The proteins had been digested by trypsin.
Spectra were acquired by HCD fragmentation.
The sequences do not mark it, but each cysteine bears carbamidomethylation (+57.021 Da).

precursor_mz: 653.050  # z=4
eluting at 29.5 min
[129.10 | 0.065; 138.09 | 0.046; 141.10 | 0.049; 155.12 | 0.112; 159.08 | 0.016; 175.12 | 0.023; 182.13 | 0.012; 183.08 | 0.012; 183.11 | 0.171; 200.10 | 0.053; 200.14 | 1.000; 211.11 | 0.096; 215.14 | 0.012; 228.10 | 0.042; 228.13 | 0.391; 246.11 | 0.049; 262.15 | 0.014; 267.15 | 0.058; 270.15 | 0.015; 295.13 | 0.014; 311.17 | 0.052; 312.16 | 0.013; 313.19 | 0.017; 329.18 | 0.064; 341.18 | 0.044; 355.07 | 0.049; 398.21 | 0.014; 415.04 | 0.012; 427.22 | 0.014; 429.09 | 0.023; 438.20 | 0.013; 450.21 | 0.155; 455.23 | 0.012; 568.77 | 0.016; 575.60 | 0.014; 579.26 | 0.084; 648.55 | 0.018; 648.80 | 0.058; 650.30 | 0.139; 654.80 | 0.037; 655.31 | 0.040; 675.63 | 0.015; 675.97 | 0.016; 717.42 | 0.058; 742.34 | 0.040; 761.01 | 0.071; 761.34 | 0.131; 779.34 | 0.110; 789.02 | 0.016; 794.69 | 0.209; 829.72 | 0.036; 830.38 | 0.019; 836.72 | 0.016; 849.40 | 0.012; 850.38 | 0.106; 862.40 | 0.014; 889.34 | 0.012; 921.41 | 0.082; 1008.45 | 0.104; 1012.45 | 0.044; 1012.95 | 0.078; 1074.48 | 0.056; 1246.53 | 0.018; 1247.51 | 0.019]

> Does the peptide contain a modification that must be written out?
Yes, as follows: deamidation on Q23.

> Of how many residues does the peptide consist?
It has 27 residues.

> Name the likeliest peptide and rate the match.
1. NLTGSLGGGEDKGDGDKSAAEAQ[Deamidated]GMSR (99%)

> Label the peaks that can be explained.
159.08 -> internal-TG, 175.12 -> y1, 200.14 -> a2, 211.11 -> b2-NH3, 215.14 -> internal-LT, 228.10 -> internal-TGS-H2O, 228.13 -> b2, 246.11 -> internal-TGS, 262.15 -> y2, 311.17 -> b3-H2O, 312.16 -> b3-NH3, 329.18 -> b3, 450.21 -> y4, 455.23 -> b5-H2O, 568.77 -> y11++, 579.26 -> y5, 648.55 -> prec-H2O++++, 648.80 -> prec-NH3++++, 650.30 -> y6, 654.80 -> y13++, 761.01 -> y24+++, 761.34 -> y24+++ iso1, 779.34 -> y7, 794.69 -> y25+++, 850.38 -> y8, 921.41 -> y9, 1008.45 -> y10, 1012.45 -> y21++, 1012.95 -> y21++ iso1